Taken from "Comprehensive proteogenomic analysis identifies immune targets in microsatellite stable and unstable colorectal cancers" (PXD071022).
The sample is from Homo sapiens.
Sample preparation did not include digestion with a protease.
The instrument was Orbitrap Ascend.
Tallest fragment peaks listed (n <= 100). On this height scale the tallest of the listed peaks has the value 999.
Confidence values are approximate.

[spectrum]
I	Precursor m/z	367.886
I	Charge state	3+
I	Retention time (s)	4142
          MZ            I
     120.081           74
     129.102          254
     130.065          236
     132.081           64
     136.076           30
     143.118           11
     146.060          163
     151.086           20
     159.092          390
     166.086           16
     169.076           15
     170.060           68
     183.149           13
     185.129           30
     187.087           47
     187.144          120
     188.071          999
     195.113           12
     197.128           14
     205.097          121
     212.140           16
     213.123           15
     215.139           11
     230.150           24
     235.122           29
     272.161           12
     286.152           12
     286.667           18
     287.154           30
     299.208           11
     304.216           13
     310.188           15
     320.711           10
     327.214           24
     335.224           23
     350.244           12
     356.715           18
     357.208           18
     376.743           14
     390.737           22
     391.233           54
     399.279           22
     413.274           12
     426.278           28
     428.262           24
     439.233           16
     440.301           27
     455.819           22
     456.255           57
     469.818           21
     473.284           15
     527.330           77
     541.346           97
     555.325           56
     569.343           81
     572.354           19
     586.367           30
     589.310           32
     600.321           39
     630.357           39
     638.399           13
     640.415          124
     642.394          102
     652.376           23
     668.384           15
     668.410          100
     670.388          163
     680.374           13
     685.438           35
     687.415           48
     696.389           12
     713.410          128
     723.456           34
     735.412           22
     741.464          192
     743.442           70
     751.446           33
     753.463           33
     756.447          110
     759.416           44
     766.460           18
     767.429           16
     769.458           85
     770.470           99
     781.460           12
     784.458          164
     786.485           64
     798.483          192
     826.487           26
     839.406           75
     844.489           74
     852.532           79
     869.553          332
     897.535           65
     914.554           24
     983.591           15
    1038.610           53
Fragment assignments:
205.10 → y1
589.31 → y4
759.42 → y6
230.15 → b2
335.22 → b6++
798.48 → b7
187.09 → y1-H2O
286.15 → y4-H2O++
212.14 → b2-H2O
213.12 → b2-NH3
781.46 → b7-NH3
390.74 → b7-H2O++
391.23 → b7-NH3++
159.09 → imm(W)
Peptide: KTIGLREVW
Conf.: confident
Modified residues: none | Molecular formula: C51H84N14O13 | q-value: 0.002 | Observed mass: 1100.636 Da